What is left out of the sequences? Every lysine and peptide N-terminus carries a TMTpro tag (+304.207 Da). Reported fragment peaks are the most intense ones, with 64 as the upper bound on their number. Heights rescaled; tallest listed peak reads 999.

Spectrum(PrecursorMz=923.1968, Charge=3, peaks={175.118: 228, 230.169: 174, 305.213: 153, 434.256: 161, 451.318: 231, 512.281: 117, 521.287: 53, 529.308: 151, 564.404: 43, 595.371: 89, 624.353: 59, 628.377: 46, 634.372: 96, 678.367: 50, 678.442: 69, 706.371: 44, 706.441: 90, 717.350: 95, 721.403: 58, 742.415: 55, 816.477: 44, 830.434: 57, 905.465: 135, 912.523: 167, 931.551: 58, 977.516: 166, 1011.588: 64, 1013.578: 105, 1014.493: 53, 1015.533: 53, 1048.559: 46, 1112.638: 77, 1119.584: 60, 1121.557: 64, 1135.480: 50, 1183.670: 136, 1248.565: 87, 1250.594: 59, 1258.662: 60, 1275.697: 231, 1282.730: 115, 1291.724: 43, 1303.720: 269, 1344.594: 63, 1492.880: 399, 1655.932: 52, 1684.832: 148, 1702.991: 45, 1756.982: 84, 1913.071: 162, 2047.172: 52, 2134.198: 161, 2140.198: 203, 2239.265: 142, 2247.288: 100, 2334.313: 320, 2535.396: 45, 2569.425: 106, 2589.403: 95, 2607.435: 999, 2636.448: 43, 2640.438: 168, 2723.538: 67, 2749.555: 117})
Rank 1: ESLSGQAAARPLVATVGLNVPASVR [99%]
Modified residues: only the fixed ones
Formula: C114[13C]7H208N34[15N]2O37
Monoisotopic mass: 2766.5677 Da
Explained intensity: 52%
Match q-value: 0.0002
Species: Mus musculus
Observed mass: 2766.569 Da
Ion assignments: 175.118 y1+ | 529.308 y5+ | 628.377 y6+ | 742.415 y7+ | 912.523 y9+ | 1011.588 y10+ | 1112.638 y11+ | 1183.670 y12+ | 1492.880 y15+ | 931.551 y19++ | 2047.172 y21+ | 2134.198 y22+ | 2247.288 y23+ | 2334.313 y24+ | 434.256 b1+ | 521.287 b2+ | 634.372 b3+ | 721.403 b4+ | 977.516 b7+ | 1048.559 b8+ | 1119.584 b9+ | 1275.697 b10+ | 1655.932 b14+ | 1756.982 b15+ | 1913.071 b17+ | 1013.578 b18++ | 2140.198 b19+ | 2239.265 b20+ | 512.281 y5-NH3+ | 816.477 y16-NH3++ | 1702.991 y17-NH3+ | 1258.662 b10-NH3+ | 678.367 b11-NH3++ | 305.213 intact tag

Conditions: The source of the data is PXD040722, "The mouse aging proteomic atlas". The sample was sourced from Mus musculus. Digest: trypsin. Analysis was carried out on Orbitrap Fusion Lumos.